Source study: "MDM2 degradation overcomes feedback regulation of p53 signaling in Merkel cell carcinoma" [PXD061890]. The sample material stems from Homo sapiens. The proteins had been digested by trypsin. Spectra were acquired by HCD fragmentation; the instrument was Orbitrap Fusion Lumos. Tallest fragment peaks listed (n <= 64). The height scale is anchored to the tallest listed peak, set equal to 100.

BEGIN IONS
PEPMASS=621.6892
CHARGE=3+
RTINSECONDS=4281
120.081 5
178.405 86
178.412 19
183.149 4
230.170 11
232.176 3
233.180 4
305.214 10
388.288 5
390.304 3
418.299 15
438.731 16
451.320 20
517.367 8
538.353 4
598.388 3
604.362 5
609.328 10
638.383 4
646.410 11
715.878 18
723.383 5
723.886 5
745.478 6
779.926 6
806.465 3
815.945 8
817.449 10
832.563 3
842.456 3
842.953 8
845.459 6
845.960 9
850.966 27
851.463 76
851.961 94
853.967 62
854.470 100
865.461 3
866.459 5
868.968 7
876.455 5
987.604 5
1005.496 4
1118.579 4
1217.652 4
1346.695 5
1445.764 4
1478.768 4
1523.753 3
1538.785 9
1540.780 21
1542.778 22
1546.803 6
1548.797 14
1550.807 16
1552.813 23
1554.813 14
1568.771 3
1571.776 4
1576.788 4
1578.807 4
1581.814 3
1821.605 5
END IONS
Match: no confident match
Measured neutral mass: 1862.046 Da